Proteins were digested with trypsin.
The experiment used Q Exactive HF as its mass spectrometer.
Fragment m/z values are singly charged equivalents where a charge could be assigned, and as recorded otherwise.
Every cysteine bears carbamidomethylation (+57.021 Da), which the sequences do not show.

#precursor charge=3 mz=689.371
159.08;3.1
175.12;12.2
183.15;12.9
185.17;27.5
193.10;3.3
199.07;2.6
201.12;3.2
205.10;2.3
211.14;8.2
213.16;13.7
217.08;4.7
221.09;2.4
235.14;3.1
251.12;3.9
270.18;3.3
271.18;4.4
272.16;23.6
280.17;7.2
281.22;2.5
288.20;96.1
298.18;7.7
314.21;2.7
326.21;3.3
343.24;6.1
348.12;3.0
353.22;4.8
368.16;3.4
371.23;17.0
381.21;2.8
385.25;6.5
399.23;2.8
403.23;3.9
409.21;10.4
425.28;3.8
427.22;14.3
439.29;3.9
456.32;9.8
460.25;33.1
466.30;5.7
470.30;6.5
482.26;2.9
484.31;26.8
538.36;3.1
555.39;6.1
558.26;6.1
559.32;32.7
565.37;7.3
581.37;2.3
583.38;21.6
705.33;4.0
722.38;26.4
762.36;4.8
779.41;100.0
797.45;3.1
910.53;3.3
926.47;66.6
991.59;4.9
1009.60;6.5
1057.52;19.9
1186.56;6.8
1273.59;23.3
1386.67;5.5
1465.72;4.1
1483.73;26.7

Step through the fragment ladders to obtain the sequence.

A neutral mass of 2065.091 Da follows from the precursor at m/z 689.371 with charge 3+.

For the y series, read from the C-terminus and start from water plus a proton (19.018):
y1 175.12: +156.10 = R
y2 288.20: +113.08 = L/I
y3 403.23: +115.03 = D
y4 460.25: +57.02 = G
y5 559.32: +99.07 = V
y6 722.38: +163.06 = Y
y7 779.41: +57.03 = G
y8 926.47: +147.06 = F
y9 1057.52: +131.05 = M
y10 1186.56: +129.04 = E
y11 1273.59: +87.03 = S
y12 1386.67: +113.08 = L/I
y13 1483.73: +97.06 = P
Last y ion to MH+: 582.37 = an unassigned stretch

From the N-terminus, the b series, with one proton (1.007) as its origin:
b2 213.16: +212.15 = maybe L/I + V; order not shown
b3 314.21: +101.05 = T
b4 371.23: +57.02 = G
b5 484.31: +113.08 = L/I
b6 583.38: +99.07 = V
b? 1009.60: +426.22 = an unassigned stretch

The steps fix (212.15 Da)TGLVPLSEMFGYVGDLR, where a mass stands for residues that they leave open. L stands for leucine or isoleucine, which have the same mass.

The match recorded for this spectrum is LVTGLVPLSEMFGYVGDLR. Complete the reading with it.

The gap of 212.15 is LV, calculated 212.152.
Its calculated mass is 2065.092 Da, and the precursor gives 2065.091.

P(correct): 99%
Identified fragments: 159.08 -> internal-TG, 175.12 -> y1, 183.15 -> internal-PL-CO, 185.17 -> a2, 193.10 -> internal-GY-CO, 199.07 -> internal-SE-H2O, 201.12 -> internal-VT, 205.10 -> internal-FG, 211.14 -> internal-PL, 213.16 -> b2, 217.08 -> internal-SE, 221.09 -> internal-GY, 270.18 -> internal-GLV, 271.18 -> y2-NH3, 272.16 -> internal-TGL, 280.17 -> y5^2, 288.20 -> y2, 298.18 -> internal-PLS, 314.21 -> b3, 343.24 -> a4, 348.12 -> internal-SEM, 353.22 -> b4-H2O, 368.16 -> internal-FGY, 371.23 -> b4, 403.23 -> y3, 427.22 -> internal-PLSE, 456.32 -> a5, 460.25 -> y4, 466.30 -> b5-H2O, 484.31 -> b5, 555.39 -> a6, 558.26 -> internal-PLSEM, 559.32 -> y5, 565.37 -> b6-H2O, 583.38 -> b6, 705.33 -> internal-PLSEMF, 722.38 -> y6, 779.41 -> y7, 926.47 -> y8, 991.59 -> b10-H2O, 1009.60 -> b10, 1057.52 -> y9, 1186.56 -> y10, 1273.59 -> y11, 1386.67 -> y12, 1465.72 -> y13-H2O, 1483.73 -> y13